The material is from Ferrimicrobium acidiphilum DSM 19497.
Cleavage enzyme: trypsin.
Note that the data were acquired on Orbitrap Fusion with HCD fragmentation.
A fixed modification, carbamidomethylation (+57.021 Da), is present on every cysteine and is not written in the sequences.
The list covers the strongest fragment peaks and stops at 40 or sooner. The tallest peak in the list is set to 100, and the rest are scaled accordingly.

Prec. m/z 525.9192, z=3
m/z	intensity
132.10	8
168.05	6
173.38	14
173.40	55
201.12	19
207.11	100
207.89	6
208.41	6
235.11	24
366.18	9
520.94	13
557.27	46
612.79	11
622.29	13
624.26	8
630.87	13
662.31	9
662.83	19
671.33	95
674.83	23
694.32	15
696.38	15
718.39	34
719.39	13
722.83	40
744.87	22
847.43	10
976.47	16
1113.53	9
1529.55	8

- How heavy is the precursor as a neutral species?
  Neutral mass = 3 × (m/z − 1.00728) = 1574.736 Da.

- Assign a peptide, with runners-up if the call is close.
  SFVEHQ[Deamidated]EPRFEGL
Confidence in the match: 99%
Alternative assignments: none close

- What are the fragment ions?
  132.10 [y1], 207.11 [a2], 235.11 [b2], 366.18 [int(VEH)], 557.27 [y9^2+], 612.79 [y10-H2O^2+], 671.33 [y11^2+], 694.32 [b11^2+], 718.39 [y6], 722.83 [b12^2+], 744.87 [y12^2+], 847.43 [y7], 976.47 [y8], 1113.53 [y9]

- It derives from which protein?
  1,2-epoxyphenylacetyl-CoA isomerase (paaG1, A0A0D8FU83), residues 256 to 268.

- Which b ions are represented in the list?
  b2, b11 and b12.